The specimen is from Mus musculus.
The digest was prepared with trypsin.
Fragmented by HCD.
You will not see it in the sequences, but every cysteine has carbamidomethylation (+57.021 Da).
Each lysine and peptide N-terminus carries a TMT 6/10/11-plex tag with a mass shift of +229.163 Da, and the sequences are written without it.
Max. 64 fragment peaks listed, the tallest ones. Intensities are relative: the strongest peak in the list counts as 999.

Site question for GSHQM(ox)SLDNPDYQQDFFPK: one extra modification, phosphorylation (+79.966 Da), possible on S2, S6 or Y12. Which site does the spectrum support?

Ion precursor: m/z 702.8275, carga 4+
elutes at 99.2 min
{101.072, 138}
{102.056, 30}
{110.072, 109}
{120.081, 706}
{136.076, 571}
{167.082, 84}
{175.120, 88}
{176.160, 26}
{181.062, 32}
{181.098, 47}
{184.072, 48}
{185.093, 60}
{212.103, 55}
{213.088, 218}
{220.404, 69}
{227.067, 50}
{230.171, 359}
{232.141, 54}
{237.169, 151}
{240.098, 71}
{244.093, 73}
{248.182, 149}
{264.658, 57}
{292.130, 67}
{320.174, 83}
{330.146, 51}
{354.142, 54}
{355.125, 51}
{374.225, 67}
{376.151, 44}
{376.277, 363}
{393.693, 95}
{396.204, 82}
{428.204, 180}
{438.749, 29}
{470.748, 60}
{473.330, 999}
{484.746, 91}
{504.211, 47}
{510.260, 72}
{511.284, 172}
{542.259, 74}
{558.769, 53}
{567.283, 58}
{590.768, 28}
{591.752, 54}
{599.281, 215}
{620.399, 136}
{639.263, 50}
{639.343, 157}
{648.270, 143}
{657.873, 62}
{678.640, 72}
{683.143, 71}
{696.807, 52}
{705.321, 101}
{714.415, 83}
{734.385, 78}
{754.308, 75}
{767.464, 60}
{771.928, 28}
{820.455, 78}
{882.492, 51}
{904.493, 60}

The location is S6: GSHQM(ox)S(ph)LDNPDYQQDFFPK. Compatible with b5(2+) at 393.693, b3 at 511.284 and b4 at 639.343: S6. Not compatible: S2. b9(2+) at 648.270 and b11(2+) at 754.308 can be matched with the modification on S6, but not with it on Y12.

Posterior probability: 99%
Peaks accounted for: {"y1": 376.277, "y2": 473.330, "y2(2+)": 237.169, "y3": 620.399, "y4": 767.464, "y5": 882.492, "b2": 374.225, "b3": 511.284, "b4": 639.343, "b4(2+)": 320.174, "b5(2+)": 393.693, "b9(2+)": 648.270, "b11(2+)": 754.308, "b6-H3PO4(2+)": 428.204, "b7-H3PO4(2+)": 484.746, "b8-H3PO4(2+)": 542.259, "b9-H3PO4(2+)": 599.281, "b9-H2O(2+)": 639.263, "b11-H3PO4(2+)": 705.321, "internal-PD-CO": 185.093, "internal-NP": 212.103, "internal-PD": 213.088, "internal-QD": 244.093, "internal-YQ": 292.130, "internal-PDY": 376.151, "internal-PDYQ": 504.211, "immonium Q": 101.072, "immonium H": 110.072, "immonium F": 120.081, "immonium Y": 136.076, "tag ion": 230.171}